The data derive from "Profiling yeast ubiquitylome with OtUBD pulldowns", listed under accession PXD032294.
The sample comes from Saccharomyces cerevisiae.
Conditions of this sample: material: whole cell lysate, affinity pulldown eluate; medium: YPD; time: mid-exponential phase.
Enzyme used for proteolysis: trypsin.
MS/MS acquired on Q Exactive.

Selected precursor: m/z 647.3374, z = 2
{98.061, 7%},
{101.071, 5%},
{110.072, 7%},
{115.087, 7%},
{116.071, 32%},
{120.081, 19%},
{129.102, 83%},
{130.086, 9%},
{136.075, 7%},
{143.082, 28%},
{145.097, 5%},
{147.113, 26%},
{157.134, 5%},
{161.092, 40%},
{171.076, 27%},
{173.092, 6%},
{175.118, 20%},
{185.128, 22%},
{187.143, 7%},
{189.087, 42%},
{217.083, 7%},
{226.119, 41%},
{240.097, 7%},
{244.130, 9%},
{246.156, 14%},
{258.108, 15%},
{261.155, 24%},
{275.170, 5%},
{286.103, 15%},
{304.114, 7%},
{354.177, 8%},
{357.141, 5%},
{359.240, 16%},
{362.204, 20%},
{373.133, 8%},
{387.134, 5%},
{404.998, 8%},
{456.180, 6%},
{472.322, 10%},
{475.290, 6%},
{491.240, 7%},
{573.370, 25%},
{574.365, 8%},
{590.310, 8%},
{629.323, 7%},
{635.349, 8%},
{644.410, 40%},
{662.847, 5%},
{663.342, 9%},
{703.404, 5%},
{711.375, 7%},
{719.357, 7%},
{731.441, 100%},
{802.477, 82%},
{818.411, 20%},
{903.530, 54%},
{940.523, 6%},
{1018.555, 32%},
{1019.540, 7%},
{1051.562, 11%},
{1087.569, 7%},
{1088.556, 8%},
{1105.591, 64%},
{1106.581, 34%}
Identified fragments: 175.118 -> y(1) | 246.156 -> y(2) | 359.240 -> y(3) | 472.322 -> y(4) | 573.370 -> y(5) | 644.410 -> y(6) | 731.441 -> y(7) | 802.477 -> y(8) | 903.530 -> y(9) | 1018.555 -> y(10) | 1105.591 -> y(11) | 189.087 -> b(2) | 1087.569 -> y(11)-H2O | 1088.556 -> y(11)-NH3 | 171.076 -> b(2)-H2O | 258.108 -> b(3)-H2O | 373.133 -> b(4)-H2O | 161.092 -> a(2) | 145.097 -> TA-CO internal | 157.134 -> LA-CO internal | 173.092 -> TA internal | 185.128 -> LA internal | 217.083 -> DT internal | 286.103 -> TSD-H2O internal | 304.114 -> TSD internal
Sequence: STSDTASATLLAR 0.99
Calculated mass: 1292.6572 Da
Precursor mass error: +2.3 ppm
Cleavages seen: 11 of 12
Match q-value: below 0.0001
Source protein: Mannosyl phosphorylinositol ceramide synthase SUR1 (SUR1, P33300)
Position in protein: 328-340
Protein's organism: Saccharomyces cerevisiae
Residues the ladder does not order: S1-T2